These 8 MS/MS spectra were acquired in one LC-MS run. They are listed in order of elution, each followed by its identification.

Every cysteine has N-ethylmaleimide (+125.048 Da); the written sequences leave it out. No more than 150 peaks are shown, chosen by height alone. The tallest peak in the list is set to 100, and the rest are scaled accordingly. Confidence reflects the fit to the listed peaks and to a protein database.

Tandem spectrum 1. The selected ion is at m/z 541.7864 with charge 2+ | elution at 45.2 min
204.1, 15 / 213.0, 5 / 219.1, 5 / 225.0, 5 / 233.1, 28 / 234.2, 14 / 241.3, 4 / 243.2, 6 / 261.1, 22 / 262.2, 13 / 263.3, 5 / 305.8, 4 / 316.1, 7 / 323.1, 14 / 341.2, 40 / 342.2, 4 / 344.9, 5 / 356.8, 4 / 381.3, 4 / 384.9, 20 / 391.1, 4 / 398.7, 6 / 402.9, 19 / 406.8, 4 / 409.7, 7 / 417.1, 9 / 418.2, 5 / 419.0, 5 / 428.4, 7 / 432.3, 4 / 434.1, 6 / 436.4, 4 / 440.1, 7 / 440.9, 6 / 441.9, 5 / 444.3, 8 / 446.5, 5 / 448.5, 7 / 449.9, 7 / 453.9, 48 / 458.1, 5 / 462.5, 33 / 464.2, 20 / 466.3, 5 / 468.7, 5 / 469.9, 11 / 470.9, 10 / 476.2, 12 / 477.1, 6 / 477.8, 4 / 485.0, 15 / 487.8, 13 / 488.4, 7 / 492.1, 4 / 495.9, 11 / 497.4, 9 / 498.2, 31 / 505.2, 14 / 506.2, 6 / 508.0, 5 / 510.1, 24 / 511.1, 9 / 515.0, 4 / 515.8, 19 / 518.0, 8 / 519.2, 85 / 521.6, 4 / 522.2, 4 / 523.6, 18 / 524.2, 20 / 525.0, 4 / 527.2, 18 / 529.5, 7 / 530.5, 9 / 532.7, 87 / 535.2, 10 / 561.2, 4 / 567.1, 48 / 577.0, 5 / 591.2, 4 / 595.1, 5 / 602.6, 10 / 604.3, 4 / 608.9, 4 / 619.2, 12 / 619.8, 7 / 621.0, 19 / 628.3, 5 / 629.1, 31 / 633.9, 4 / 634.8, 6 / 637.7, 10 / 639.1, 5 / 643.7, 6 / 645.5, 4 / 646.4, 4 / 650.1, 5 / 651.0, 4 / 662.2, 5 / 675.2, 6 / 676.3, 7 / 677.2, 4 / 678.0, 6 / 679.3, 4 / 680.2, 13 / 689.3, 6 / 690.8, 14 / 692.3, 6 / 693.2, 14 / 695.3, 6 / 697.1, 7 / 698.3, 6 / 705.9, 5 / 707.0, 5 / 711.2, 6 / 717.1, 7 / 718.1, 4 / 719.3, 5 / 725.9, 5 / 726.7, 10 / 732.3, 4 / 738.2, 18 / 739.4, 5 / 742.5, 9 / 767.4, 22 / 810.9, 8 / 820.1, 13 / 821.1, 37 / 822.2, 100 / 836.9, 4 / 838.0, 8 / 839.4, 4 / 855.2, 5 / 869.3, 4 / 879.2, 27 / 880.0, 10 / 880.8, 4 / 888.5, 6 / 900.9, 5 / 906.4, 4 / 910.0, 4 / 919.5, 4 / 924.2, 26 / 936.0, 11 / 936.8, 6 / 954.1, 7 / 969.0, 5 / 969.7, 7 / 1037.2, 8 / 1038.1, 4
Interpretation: CSSILLHGK [0.99]
Theoretical neutral mass: 1081.5590 Da
Protein: Sodium/potassium-transporting ATPase subunit alpha-1 (Atp1a1, Q8VDN2)
What each peak is: y2 at 204.1, y3 at 341.2, b3-18 at 384.9, b3 at 402.9, y4 at 453.9, b4 at 515.8, prec-18(2+) at 532.7, y5 at 567.1, b5 at 629.1, y6 at 680.2, y7 at 767.4, b7 at 879.2, b7+i at 880.0

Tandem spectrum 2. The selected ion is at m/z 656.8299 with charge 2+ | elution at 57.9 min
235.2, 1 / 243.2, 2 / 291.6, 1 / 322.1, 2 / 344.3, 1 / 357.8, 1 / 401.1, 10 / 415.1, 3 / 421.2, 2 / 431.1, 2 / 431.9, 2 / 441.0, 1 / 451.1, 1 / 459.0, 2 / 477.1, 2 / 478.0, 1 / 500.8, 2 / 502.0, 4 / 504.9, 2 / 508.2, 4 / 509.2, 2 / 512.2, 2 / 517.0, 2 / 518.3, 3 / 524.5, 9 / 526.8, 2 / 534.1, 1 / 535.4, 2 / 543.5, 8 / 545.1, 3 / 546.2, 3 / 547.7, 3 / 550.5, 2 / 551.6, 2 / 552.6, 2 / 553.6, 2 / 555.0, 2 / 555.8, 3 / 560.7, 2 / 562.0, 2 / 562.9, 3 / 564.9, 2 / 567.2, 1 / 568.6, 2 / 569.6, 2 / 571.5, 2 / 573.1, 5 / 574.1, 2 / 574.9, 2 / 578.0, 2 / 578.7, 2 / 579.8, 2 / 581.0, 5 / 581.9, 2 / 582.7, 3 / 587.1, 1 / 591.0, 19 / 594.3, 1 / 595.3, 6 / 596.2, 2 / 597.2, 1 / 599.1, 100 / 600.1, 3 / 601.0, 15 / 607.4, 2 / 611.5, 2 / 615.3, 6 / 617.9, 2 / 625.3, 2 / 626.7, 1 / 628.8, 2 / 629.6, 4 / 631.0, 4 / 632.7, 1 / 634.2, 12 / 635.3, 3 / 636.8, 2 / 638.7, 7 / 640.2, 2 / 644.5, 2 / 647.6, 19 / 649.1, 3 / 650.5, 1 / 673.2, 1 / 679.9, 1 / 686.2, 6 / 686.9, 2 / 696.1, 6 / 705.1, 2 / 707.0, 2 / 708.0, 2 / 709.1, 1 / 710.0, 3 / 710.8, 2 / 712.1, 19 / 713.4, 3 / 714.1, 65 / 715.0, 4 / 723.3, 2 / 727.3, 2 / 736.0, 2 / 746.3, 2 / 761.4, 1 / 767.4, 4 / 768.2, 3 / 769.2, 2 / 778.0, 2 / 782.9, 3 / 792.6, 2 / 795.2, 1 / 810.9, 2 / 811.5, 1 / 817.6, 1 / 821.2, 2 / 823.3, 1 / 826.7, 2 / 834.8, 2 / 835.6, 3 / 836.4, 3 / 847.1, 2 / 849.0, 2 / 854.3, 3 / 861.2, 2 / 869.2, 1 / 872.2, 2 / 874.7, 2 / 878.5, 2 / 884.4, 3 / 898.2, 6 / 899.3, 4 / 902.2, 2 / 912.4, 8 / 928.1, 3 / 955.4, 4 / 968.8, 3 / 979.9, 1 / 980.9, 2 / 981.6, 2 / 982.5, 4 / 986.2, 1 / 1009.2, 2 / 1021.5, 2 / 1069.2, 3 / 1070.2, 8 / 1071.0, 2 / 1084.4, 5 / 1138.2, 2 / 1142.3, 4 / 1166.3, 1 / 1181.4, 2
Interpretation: AVDEWIPTPER [0.99]
Theoretical neutral mass: 1311.6459 Da
What each peak is: y3 at 401.1, b4 at 415.1, y4 at 502.0, y5 at 599.1, y5+i at 600.1, b5 at 601.0, prec-18(2+) at 647.6, b6-18 at 696.1, y6 at 712.1, b6 at 714.1, b6+i at 715.0, y7 at 898.2, y7+i at 899.3, b8 at 912.4, y9 at 1142.3

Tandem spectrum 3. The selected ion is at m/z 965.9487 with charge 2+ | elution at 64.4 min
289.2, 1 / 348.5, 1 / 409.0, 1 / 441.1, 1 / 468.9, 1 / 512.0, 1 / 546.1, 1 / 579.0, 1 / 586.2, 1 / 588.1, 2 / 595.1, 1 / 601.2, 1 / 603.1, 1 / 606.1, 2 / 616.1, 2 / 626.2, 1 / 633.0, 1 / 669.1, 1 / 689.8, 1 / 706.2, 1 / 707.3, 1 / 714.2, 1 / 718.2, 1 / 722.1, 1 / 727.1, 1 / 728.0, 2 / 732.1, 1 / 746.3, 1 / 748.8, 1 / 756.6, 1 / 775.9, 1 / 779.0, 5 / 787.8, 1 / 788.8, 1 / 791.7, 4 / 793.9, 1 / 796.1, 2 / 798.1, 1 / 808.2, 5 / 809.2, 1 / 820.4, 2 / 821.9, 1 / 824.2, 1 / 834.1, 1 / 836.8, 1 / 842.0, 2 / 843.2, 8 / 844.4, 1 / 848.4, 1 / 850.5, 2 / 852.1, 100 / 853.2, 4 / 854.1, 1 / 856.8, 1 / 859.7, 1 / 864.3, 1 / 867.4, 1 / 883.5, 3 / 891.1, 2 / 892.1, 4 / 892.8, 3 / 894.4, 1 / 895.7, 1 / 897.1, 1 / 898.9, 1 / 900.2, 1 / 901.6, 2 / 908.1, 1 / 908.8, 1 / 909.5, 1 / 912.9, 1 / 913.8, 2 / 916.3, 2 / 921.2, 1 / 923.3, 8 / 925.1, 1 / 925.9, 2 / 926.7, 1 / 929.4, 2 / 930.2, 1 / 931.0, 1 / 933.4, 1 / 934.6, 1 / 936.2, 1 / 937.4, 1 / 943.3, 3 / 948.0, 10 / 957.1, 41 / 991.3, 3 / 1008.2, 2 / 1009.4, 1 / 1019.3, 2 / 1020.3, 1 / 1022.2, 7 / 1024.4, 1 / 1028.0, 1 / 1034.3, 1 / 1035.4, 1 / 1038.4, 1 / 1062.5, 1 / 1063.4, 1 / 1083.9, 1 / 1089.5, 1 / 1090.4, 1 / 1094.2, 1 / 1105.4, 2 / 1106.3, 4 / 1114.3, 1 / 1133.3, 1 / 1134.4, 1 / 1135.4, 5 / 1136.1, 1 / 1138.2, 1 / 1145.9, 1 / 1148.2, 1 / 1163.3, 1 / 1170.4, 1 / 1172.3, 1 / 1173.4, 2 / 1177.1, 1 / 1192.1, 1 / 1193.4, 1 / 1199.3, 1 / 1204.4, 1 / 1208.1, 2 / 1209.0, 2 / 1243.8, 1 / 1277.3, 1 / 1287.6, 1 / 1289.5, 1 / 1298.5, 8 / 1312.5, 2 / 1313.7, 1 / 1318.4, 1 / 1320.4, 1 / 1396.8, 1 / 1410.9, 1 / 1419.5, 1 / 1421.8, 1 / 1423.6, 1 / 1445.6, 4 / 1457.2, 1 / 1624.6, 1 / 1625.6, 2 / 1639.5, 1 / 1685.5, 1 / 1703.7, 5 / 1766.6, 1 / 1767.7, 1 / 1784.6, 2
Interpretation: QYGHFYLVDTTAMDAAK [0.99]
Theoretical neutral mass: 1929.8931 Da
What each peak is: y6-18 at 588.1, b5-17 at 616.1, b6-17 at 779.0, y14(2+) at 791.7, y8 at 808.2, y8+i at 809.2, y15(2+) at 820.4, b7-18 at 891.1, y9 at 923.3, prec-18(2+) at 957.1, b8-17 at 991.3, b8 at 1008.2, b8+i at 1009.4, y10 at 1022.2, b9-18 at 1105.4, b9-17 at 1106.3, y11 at 1135.4, y12 at 1298.5, y13 at 1445.6

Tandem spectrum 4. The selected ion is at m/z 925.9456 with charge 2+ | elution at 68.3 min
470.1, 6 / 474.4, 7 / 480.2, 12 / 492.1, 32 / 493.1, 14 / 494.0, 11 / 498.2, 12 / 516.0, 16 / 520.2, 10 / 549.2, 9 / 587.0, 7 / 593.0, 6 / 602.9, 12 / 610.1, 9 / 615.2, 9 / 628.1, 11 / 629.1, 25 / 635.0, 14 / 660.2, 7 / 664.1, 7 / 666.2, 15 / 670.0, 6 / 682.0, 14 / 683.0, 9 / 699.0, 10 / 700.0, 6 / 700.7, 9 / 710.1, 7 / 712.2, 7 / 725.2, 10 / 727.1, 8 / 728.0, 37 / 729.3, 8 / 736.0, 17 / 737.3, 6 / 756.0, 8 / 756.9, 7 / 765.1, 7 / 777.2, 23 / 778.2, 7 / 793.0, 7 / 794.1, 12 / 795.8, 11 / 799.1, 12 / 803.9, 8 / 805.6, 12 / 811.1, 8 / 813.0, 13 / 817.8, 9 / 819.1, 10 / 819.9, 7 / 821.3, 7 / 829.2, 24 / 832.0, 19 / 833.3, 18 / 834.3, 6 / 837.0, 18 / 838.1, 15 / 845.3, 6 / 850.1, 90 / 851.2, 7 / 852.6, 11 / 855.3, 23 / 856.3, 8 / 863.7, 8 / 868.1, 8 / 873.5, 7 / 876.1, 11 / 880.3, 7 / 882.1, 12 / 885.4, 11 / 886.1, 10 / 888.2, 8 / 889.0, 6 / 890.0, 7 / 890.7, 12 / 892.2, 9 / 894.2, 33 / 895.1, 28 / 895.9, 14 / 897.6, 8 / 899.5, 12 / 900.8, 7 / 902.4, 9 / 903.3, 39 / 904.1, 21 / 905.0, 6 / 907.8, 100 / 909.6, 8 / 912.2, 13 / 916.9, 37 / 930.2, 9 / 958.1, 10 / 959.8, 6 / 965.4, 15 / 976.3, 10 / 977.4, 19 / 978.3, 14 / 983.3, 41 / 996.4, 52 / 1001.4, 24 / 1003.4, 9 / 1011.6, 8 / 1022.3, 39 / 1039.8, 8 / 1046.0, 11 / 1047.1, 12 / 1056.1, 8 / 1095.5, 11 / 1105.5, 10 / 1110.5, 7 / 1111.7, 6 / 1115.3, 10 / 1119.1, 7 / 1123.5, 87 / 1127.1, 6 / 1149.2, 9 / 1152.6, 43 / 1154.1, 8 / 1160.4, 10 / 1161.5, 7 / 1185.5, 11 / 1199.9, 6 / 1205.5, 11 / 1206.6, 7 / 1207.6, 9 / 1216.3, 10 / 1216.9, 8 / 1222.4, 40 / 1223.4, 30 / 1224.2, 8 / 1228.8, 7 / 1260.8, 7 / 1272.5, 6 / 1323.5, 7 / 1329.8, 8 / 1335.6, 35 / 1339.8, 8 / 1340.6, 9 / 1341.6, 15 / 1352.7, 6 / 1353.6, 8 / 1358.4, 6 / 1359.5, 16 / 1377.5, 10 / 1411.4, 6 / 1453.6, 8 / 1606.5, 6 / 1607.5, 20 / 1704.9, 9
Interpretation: GMDIVIVTTANTDEESR [0.99]
Theoretical neutral mass: 1849.8728 Da
What each peak is: b5-18 at 498.2, b5 at 516.0, y4 at 520.2, b6 at 629.1, y5 at 635.0, b7 at 728.0, b8 at 829.2, y7 at 850.1, y7+i at 851.2, y16(2+) at 897.6, prec-18(2+) at 916.9, b10 at 1001.4, y9 at 1022.3, y10 at 1123.5, y11 at 1222.4, y11+i at 1223.4, y12 at 1335.6

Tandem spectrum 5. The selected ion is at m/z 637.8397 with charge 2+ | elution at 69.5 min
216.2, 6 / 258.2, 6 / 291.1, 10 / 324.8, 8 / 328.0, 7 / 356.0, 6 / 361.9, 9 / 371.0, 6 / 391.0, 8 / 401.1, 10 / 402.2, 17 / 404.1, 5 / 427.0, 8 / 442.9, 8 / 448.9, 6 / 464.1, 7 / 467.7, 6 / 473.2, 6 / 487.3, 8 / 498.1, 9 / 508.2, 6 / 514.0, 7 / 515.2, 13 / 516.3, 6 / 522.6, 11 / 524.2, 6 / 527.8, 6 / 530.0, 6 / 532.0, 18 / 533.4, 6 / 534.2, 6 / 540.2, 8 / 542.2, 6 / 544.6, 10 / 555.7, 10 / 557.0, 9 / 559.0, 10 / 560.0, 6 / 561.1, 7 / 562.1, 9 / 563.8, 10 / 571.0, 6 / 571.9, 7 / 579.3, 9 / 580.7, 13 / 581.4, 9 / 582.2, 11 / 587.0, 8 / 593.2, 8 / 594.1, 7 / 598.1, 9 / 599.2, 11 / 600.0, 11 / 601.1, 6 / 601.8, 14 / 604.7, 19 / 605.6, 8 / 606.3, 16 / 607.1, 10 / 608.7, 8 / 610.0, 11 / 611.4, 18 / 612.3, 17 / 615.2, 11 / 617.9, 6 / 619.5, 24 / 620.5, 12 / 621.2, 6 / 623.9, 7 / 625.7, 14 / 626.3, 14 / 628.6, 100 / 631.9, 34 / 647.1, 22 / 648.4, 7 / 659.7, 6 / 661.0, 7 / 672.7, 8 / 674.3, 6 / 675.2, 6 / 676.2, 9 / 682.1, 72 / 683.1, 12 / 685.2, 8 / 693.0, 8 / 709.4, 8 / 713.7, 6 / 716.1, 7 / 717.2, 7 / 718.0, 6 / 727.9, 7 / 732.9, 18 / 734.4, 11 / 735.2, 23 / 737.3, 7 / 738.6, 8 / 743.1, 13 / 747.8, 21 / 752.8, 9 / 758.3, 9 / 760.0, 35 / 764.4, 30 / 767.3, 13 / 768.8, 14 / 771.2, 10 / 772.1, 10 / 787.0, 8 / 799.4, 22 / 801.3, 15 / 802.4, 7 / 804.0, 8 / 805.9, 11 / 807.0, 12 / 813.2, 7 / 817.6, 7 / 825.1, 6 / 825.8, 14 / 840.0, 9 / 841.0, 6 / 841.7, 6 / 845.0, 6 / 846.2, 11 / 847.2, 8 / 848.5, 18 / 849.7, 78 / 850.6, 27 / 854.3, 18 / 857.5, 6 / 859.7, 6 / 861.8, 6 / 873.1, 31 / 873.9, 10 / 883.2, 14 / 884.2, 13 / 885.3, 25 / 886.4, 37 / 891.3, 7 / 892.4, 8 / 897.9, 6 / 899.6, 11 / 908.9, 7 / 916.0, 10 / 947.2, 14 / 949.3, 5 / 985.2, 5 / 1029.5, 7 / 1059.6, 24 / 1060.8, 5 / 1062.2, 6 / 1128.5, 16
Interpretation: TNWLIDQIGSK [0.99]
Theoretical neutral mass: 1273.6667 Da
What each peak is: y3 at 291.1, b3 at 402.2, y4 at 404.1, b4-17 at 498.1, b4 at 515.2, b4+i at 516.3, prec-18(2+) at 628.6, y6 at 647.1, y7 at 760.0, b7-17 at 854.3, y8 at 873.1, y9 at 1059.6, b10 at 1128.5

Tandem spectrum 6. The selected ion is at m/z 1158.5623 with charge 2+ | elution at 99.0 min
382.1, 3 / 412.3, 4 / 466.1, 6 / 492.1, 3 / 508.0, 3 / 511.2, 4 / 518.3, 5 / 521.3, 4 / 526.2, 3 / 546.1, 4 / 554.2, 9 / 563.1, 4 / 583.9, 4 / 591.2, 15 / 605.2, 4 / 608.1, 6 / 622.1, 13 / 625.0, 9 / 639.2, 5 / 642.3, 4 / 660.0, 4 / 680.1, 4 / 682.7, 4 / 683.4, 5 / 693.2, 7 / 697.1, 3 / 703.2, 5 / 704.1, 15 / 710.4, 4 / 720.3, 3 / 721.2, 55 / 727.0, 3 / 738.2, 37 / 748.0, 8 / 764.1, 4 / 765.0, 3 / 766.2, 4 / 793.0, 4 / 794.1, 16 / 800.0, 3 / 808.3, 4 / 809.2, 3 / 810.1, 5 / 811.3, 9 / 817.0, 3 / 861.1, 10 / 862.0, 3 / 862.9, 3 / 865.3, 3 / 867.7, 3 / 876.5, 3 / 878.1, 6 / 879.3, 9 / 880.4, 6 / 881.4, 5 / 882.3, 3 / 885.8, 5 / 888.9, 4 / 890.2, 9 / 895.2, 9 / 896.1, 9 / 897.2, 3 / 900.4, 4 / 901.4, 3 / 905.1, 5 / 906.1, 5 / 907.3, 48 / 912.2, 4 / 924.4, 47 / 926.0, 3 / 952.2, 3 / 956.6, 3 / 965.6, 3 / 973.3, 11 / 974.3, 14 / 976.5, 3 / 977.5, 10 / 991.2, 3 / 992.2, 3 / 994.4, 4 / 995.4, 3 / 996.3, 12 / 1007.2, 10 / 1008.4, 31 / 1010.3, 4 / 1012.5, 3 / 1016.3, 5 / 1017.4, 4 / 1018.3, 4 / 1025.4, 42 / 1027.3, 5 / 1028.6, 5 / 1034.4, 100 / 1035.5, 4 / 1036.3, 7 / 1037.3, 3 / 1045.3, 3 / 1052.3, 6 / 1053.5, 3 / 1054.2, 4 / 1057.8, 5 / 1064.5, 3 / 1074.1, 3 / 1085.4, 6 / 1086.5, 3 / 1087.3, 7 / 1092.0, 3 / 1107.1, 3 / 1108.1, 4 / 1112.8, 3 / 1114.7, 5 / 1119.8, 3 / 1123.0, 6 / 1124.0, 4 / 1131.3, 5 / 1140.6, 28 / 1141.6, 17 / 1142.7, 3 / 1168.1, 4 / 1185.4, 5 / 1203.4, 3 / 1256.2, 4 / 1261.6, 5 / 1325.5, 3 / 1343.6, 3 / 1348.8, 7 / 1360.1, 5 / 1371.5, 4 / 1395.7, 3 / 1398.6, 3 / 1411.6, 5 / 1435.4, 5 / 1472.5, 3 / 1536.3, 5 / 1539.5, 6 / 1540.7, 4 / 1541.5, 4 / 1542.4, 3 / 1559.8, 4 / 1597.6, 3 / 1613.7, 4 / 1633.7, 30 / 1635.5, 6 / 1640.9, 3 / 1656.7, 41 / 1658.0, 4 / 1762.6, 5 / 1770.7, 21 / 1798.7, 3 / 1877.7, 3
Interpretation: TFPTVNPSTGEVICQVAEGNK [0.90]
Theoretical neutral mass: 2315.1104 Da
Protein: Aldehyde dehydrogenase, mitochondrial (Aldh2, P47738)
What each peak is: b5 at 546.1, b6-18 at 642.3, y8 at 973.3, y19-18(2+) at 1025.4, y19(2+) at 1034.4, b11 at 1131.3, b13 at 1343.6, y12 at 1371.5, y15 at 1656.7, y16 at 1770.7, b16 at 1798.7

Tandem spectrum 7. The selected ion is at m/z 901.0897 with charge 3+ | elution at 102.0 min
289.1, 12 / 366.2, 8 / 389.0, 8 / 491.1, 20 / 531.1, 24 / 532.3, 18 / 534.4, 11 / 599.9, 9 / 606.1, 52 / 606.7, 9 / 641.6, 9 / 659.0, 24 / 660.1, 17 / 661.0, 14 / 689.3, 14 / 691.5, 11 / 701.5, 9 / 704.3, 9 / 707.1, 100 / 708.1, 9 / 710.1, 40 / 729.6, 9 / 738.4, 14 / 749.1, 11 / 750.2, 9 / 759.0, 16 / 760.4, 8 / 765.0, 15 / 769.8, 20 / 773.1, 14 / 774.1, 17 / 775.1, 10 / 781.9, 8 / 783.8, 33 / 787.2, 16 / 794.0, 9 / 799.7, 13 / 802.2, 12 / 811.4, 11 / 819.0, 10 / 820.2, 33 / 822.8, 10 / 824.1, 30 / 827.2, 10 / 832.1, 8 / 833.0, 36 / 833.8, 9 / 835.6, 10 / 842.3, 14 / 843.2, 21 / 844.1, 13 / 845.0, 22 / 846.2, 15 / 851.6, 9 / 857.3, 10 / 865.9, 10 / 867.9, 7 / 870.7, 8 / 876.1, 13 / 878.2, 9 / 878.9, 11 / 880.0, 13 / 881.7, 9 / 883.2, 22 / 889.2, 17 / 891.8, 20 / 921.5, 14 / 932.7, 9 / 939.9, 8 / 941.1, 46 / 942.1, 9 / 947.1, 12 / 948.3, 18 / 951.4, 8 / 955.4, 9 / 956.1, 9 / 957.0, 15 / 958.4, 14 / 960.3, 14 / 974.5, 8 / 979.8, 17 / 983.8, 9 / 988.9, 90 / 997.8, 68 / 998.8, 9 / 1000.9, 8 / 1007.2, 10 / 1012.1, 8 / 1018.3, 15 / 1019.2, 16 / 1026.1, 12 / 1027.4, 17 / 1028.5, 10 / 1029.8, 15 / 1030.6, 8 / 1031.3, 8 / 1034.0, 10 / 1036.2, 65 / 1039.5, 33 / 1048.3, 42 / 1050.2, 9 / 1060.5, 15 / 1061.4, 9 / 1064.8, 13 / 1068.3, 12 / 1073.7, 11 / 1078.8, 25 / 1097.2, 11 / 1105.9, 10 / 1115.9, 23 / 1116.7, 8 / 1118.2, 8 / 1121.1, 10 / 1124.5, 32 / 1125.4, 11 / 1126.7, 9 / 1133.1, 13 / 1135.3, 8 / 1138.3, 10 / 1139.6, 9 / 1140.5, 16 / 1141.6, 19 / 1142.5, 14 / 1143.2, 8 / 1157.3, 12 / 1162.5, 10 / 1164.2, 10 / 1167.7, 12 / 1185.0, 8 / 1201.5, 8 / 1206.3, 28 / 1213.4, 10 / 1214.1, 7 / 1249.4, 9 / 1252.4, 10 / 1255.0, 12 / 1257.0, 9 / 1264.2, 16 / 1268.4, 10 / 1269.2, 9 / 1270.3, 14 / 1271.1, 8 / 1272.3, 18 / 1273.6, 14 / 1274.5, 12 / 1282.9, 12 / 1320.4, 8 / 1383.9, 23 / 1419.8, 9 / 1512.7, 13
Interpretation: GMTYEGYGPHGVAVFVDTLTDNTTR [0.99]
Theoretical neutral mass: 2700.2490 Da
What each peak is: y4 at 491.1, y5 at 606.1, y6 at 707.1, y6+i at 708.1, b14(2+) at 710.1, b15(2+) at 783.8, b7 or y7-18 at 802.2, y7 at 820.2, b16-18(2+) at 824.1, b16(2+) at 833.0, b18(2+) at 941.1, b9 at 956.1, b19-18(2+) at 988.9, b19(2+) at 997.8, y9 at 1036.2, b20-18(2+) at 1039.5, b20(2+) at 1048.3, y20(2+) at 1060.5, b21(2+) at 1105.9, y10-17 at 1118.2, y10 at 1135.3, b23(2+) at 1213.4, b12 at 1249.4, y23(2+) at 1257.0, b13 at 1320.4

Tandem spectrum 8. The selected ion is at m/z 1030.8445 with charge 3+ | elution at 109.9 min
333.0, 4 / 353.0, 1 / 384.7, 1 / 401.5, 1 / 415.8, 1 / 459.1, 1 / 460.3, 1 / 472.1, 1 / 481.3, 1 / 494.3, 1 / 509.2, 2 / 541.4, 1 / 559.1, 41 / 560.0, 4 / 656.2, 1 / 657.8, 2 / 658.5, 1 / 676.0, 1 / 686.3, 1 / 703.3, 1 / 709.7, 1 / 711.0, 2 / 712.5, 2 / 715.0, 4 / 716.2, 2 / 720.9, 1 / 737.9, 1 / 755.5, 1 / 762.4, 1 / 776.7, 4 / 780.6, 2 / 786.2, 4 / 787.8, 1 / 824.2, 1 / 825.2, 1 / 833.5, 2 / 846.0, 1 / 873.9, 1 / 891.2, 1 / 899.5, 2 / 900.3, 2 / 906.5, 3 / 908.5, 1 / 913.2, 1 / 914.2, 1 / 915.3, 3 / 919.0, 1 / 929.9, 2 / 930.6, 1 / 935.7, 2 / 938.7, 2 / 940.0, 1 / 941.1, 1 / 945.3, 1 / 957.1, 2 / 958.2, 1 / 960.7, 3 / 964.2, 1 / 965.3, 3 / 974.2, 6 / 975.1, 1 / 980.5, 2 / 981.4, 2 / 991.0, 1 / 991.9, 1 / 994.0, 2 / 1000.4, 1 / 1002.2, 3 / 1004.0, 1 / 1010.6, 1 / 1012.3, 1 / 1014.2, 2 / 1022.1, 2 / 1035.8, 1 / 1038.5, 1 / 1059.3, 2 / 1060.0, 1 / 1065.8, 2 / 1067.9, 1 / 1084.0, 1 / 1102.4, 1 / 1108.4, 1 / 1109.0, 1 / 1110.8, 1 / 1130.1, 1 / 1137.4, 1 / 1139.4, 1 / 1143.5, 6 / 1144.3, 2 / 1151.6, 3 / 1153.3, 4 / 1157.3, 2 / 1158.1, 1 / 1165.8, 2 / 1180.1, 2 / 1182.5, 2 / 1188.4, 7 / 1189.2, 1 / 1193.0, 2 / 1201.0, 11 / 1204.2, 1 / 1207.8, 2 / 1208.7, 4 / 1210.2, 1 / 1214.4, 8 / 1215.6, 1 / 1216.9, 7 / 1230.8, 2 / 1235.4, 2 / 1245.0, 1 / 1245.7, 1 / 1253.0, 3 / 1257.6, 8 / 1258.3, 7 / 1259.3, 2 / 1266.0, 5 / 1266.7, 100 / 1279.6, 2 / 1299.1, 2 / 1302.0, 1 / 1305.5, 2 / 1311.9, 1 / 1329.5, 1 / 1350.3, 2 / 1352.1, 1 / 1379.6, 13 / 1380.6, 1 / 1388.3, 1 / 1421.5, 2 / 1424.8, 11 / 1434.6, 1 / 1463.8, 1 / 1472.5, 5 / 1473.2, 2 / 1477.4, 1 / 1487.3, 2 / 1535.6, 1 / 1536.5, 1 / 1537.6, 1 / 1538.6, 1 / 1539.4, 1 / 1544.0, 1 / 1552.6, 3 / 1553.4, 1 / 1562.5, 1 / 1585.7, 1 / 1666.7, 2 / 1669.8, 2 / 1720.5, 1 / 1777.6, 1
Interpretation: EAEAAAHGVAMQIAAMNPIAIDEAGVPESVK [0.99]
Theoretical neutral mass: 3089.5162 Da
What each peak is: y3 at 333.0, y5 at 559.1, y5+i at 560.0, b16(2+) at 776.7, y8 at 786.2, y18(2+) at 906.5, y9 at 915.3, b19-18(2+) at 929.9, b20-18(2+) at 965.3, y11 at 1143.5, b24(2+) at 1188.4, y12 at 1214.4, y12+i at 1215.6, b25(2+) at 1216.9, b26-18(2+) at 1257.6, b26(2+) at 1266.7, b14 at 1350.3, b28(2+) at 1379.6, y14 at 1424.8, b16 at 1552.6, b16+i at 1553.4, b17 at 1666.7

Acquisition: Proteins were proteolysed with trypsin. Acquisition details: instrument Orbitrap Fusion Lumos, fragmentation CID. The fragment scans are low resolution (about ±0.5 m/z).